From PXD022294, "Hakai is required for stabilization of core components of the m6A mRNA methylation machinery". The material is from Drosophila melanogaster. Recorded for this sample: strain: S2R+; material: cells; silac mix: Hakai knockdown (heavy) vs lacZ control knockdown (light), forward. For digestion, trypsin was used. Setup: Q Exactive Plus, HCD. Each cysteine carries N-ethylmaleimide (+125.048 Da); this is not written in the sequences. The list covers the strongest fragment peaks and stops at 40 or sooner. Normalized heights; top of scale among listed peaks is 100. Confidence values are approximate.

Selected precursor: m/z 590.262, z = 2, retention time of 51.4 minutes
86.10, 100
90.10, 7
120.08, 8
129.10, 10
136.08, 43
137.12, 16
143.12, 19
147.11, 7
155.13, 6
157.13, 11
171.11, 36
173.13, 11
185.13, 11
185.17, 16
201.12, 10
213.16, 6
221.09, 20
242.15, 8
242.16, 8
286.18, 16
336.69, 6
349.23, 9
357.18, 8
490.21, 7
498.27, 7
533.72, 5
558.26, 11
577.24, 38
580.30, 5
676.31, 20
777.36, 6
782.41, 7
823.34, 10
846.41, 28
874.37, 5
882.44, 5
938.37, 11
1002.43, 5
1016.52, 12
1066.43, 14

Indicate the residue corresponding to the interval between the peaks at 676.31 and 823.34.
A difference of 147.03 is observed; it matches methionine (M) with oxidation, residue mass 147.04.

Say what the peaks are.
490.21 = y3 +CSR, 577.24 = y4 +S, 676.31 = y5 +V, 823.34 = y6 +M[Oxidation], 938.37 = y7 +D, 1066.43 = y9 +GA, 533.72 = y9^2, 171.11 = b2 +LG, 242.15 = b3 +A, 357.18 = b4 +D, 874.37 = y7-CH4SO, 1002.43 = y9-CH4SO, 143.12 = a2, 558.26 = precursor-CH4SO^2, 86.10 = imm(L/I)

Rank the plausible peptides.
LGADM[Oxidation]VSCSR (confidence 0.99)

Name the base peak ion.
That's imm(L/I) at m/z 86.10, in other words the immonium ion of leucine or isoleucine.

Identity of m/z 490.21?
m/z 490.21: y3, the last 3 residues (CSR), charge 1+.